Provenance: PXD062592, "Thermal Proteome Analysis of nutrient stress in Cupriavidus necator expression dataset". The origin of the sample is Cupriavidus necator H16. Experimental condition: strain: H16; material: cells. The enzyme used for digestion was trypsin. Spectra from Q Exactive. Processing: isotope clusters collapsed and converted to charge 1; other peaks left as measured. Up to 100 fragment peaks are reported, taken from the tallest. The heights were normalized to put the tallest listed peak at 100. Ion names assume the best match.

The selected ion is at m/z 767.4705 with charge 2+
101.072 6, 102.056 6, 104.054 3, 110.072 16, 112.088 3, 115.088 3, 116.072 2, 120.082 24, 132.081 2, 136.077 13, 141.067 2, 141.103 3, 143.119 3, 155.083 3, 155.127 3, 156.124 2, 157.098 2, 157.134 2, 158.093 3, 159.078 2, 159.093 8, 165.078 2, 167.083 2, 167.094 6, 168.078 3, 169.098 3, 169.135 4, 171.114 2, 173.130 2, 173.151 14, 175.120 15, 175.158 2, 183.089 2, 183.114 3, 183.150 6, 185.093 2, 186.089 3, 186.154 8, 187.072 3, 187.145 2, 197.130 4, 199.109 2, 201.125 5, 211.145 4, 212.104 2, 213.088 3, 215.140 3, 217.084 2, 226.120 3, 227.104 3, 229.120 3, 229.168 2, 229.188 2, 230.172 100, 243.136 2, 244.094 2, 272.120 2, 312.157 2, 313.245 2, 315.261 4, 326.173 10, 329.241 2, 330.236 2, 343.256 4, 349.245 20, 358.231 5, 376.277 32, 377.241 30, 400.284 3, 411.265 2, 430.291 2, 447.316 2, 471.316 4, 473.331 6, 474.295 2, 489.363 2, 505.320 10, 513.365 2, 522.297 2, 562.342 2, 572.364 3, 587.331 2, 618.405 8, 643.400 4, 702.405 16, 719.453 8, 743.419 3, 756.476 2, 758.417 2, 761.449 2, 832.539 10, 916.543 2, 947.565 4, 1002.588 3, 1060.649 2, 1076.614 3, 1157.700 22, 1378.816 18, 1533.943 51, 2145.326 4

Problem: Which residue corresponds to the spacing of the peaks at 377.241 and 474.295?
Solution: The residue mass of proline (P) is 97.053, which matches the gap of 97.054.

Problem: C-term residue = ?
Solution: Lysine [K].

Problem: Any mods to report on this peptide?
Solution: Yes, list a TMT 6/10/11-plex tag on the N-terminus and a TMT 6/10/11-plex tag on K9.

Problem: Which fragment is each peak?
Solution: {"Imm-E": 102.056, "Imm-F": 120.082, "intact tag": 230.172, "internal-PLD": 326.173, "a1": 349.245, "y1": 376.277, "b1": 377.241, "b2": 474.295, "y2": 505.320, "y3": 618.405, "b4": 702.405, "y4": 719.453, "y5": 832.539, "b6": 916.543, "y6": 947.565, "y7": 1060.649, "y8": 1157.700, "p": 1533.943}

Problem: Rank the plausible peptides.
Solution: (+229.16)-FPLDLTLEK(+229.16) (prob. 99%)